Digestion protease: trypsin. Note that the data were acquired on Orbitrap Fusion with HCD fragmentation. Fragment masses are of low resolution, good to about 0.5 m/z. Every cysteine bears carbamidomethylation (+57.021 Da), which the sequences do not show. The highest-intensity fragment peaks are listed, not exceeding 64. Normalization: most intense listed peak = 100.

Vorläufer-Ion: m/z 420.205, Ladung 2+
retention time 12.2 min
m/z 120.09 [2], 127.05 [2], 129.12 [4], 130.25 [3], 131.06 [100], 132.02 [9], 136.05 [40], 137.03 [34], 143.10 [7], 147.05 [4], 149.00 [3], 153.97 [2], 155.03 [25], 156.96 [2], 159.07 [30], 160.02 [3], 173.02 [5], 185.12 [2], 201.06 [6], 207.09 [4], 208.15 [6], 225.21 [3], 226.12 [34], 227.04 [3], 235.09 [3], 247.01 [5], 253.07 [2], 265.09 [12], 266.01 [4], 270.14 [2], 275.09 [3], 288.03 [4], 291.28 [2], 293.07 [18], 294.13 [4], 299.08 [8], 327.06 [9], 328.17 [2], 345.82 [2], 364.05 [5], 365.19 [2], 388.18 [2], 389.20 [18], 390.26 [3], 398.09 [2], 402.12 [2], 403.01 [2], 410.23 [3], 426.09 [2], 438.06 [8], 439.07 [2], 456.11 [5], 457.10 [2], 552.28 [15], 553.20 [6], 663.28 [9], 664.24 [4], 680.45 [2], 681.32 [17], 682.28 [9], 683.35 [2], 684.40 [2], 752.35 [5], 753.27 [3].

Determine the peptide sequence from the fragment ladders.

Precursor m/z 420.205 at 2+ works out to 838.395 Da neutral mass.

Reading from the C-terminal end, the y series starts at water plus a proton (19.018):
y? 155.03: +136.01 = an unresolved gap
y? 226.12: +71.09 = A
y? 389.20: +163.08 = Y
y? 552.28: +163.08 = Y
y? 681.32: +129.04 = E
y? 752.35: +71.03 = A
Final y -> MH+: 87.05 = S

b ions read from the N-terminal end; the starting point is a proton (1.007):
b2 159.07: +158.06 = possibly A + S, or G + T
b3 288.03: +128.96 = E

Combined: SAEYYA<gap 136.01>. These steps give only the mass of each gap.

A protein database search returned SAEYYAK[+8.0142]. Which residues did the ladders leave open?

136.01 = K[+8.0142] (calculated 136.109)
The whole peptide comes to 838.395 Da, against 838.395 measured.

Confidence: 99%
Annotation:
mz,ion
155.03,y1
226.12,y2
389.20,y3
552.28,y4
681.32,y5
752.35,y6
159.07,b2
288.03,b3
208.15,y2-H2O
663.28,y5-H2O
270.14,b3-H2O
131.06,a2
136.05,imm(Y)
390.26,y3 iso1
553.20,y4 iso1
682.28,y5 iso1
753.27,y6 iso1